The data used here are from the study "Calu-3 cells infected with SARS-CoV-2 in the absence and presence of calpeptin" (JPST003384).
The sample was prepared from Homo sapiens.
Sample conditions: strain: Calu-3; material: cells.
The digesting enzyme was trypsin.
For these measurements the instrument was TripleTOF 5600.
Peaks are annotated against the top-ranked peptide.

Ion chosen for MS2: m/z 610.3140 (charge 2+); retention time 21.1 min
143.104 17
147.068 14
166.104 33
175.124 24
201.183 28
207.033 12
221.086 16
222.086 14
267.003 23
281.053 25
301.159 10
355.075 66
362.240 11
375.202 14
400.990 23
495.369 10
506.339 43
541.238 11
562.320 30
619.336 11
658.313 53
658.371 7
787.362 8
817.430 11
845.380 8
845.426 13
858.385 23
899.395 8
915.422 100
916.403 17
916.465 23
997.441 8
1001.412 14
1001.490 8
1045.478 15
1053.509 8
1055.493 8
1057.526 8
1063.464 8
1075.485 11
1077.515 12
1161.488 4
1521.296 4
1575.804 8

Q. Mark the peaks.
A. 375.20 [y(3) +AER]; 658.31 [y(6) +GPE]; 787.36 [y(7) +E]; 858.39 [y(8) +A]; 362.24 [b(1) +[+304.2054]-G]; 562.32 [b(3) +AE]; 619.34 [b(4) +G]; 845.43 [b(6) +PE]; 916.47 [b(7) +A]

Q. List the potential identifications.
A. {"[+304.2054]-GAEGPEAER": "secure"}

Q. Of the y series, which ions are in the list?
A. y3, y6, y7 and y8.

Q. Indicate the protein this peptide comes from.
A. Plakophilin-3 (PKP3, Q9Y446), residues 32 to 40.

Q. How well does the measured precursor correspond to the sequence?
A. Theory gives m/z 610.3146; the error is then -1.1 ppm.

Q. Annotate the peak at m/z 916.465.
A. The identity of the m/z 916.465 peak is b(7): the first 7 residues (GAEGPEA), charge 1+.